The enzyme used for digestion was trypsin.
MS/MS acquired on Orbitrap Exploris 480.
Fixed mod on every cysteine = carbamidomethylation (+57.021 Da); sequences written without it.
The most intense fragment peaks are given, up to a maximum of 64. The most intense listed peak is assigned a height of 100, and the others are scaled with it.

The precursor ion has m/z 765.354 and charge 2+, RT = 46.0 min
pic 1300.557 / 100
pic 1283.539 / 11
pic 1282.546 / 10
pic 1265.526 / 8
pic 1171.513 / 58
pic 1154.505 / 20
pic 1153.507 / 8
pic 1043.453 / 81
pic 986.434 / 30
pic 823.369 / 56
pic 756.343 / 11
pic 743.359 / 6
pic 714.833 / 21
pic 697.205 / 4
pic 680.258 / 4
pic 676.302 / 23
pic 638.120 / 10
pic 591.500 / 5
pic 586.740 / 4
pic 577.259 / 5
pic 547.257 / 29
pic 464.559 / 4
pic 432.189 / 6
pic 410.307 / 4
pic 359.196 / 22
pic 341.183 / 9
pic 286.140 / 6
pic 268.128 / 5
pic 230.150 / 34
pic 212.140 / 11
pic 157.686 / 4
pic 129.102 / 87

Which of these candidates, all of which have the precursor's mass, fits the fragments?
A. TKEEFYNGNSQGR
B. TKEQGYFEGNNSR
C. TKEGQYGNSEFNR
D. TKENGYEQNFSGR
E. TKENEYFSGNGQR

B. b and y ions with a match: 5 for A, 11 for B, 7 for C, 5 for D and 5 for E.

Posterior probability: 99%
Fragment matches: y5 (547.257), y6 (676.302), y7 (823.369), y8 (986.434), y9 (1043.453), y10 (1171.513), y11 (1300.557), y12++ (714.833), b2 (230.150), b3 (359.196), b10 (1154.505), y10-H2O (1153.507), y10-H2O++ (577.259), y11-H2O (1282.546), y11-NH3 (1283.539), b2-H2O (212.140), b3-H2O (341.183), precursor-H2O++ (756.343)